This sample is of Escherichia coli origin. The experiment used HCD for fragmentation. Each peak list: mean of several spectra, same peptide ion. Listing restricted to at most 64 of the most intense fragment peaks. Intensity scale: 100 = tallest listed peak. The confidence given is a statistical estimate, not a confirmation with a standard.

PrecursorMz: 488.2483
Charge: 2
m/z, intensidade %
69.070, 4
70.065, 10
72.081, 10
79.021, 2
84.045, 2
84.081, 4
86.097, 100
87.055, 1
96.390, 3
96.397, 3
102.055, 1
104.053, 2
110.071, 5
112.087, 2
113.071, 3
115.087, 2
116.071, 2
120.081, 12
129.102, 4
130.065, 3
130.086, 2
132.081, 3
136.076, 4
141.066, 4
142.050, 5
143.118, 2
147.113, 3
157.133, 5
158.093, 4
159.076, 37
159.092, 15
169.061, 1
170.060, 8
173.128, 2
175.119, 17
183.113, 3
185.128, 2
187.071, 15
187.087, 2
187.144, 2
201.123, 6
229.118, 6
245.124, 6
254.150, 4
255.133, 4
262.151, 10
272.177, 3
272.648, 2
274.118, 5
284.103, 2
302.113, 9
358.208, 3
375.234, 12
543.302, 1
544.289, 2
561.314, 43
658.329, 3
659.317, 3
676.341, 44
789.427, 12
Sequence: N(+0.98)AIDWLSR, 99%
Mods: deamidation on N1; Calculated monoisotopic mass: 974.4821 Da; Matched intensity: 75%; Protein: Quinone reductase (chrR, P0AGE6); Residues: 93-100; Taxon: Escherichia coli; Order not shown by the fragments: N1-A2
Explained peaks: 86.097 -> imm. L/I | 676.341 -> y5 | 561.314 -> y4 | 159.076 -> a2 | 175.119 -> y1 | 187.071 -> b2 | 159.092 -> imm. W | 789.427 -> y6 | 375.234 -> y3 | 262.151 -> y2 | 302.113 -> internal DW | 201.123 -> internal LS | 229.118 -> internal ID | 245.124 -> y2-NH3 | 157.133 -> internal AI-CO | 274.118 -> internal DW-CO | 158.093 -> y1-NH3 | 358.208 -> y3-NH3 | 183.113 -> internal LS-H2O | 659.317 -> y5-NH3 | 658.329 -> y5-H2O | 544.289 -> y4-NH3 | 112.087 -> imm. R-NH3 | 272.648 -> y4-NH3 2+ | 185.128 -> internal AI | 173.128 -> internal LS-CO | 543.302 -> y4-H2O | 169.061 -> b2-H2O